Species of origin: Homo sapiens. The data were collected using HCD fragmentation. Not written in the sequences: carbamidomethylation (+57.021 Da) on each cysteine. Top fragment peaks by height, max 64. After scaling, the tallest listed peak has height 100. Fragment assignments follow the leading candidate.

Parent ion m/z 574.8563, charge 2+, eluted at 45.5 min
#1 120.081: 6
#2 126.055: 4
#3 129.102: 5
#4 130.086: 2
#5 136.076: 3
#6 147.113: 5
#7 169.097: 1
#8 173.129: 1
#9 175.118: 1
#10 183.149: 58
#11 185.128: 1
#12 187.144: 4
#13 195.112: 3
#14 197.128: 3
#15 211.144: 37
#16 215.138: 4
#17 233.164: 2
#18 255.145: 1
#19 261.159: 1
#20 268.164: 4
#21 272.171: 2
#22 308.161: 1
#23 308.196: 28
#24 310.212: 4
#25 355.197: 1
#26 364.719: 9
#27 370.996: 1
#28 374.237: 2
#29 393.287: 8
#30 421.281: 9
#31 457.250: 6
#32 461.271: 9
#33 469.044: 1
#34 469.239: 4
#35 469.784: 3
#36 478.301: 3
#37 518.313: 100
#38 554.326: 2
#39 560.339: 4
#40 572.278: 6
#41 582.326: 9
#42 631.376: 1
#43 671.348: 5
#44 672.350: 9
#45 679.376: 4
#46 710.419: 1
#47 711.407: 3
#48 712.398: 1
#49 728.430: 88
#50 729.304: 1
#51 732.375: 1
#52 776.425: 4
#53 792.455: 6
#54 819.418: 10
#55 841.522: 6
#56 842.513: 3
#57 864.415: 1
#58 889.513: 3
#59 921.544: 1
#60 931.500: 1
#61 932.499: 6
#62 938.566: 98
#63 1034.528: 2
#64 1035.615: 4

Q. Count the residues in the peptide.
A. Peptide length = 11 residues.

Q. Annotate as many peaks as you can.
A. {"y1 +K": 147.113, "y3 +NI": 374.237, "y4 +S": 461.271, "y5 +V": 560.339, "y6 +A": 631.376, "y7 +P": 728.430, "y7++": 364.719, "y9 +PI": 938.566, "y9++": 469.784, "y10 +P": 1035.615, "y10++": 518.313, "b2 +LP": 211.144, "b3 +P": 308.196, "b4 +I": 421.281, "b9": 889.513, "y1-H2O": 129.102, "y1-NH3": 130.086, "y7-H2O": 710.419, "y7-NH3": 711.407, "y9-NH3": 921.544, "a2": 183.149, "a4": 393.287, "int PA": 169.097, "int PP": 195.112, "int PAV": 268.164, "int PAVS": 355.197, "int PAVSN": 469.239, "int PIPAV": 478.301, "int PAVSNI": 582.326}

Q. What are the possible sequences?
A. LPPIPAVSNIK (confidence 99%)

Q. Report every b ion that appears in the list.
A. b2, b3, b4 and b9.

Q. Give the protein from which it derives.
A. Ubiquitin-associated protein 1 (UBAP1, Q9NZ09), residues 254 to 264.

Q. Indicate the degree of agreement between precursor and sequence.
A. The deviation from the calculated m/z of 574.8555 is +1.4 ppm.

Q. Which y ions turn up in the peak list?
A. y1, y3, y4, y5, y6, y7, y9 and y10.